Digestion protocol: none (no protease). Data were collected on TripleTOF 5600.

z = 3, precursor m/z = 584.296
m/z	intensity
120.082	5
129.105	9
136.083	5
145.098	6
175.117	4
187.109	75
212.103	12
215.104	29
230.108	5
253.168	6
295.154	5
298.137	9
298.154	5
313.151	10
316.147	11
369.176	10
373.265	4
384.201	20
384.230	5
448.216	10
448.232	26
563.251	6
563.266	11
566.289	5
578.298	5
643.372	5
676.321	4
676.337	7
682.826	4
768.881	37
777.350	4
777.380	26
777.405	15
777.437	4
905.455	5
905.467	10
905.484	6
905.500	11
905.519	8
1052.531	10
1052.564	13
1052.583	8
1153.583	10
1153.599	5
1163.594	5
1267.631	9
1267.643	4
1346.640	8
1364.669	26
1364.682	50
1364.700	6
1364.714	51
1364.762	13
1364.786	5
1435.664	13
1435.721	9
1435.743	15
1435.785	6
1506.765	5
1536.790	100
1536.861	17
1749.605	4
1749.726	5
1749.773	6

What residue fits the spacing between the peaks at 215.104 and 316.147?
Difference 101.043, in line with threonine (T) (residue mass 101.048).

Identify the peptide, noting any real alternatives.
DVTAPNTFKTLDSWR (0.99)

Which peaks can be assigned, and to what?
mz,ion
120.082,F immonium
175.117,y1
187.109,a2
212.103,internal-PN
215.104,b2
298.137,b3-H2O
313.151,internal-PNT
316.147,b3
369.176,b4-H2O
448.232,y3
563.251,y4
578.298,precursor-H2O+++
676.337,y5
768.881,y13++
777.380,y6
905.484,y7
1052.564,y8
1153.599,y9
1267.643,y10
1364.700,y11
1435.743,y12
1536.790,y13

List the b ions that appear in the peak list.
b2 and b3.

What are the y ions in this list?
y1, y3, y4, y5, y6, y7, y8, y9, y10, y11, y12 and y13.

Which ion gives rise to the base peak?
The peak at m/z 1536.790 belongs to y13, i.e. the last 13 residues (TAPNTFKTLDSWR), charge 1+.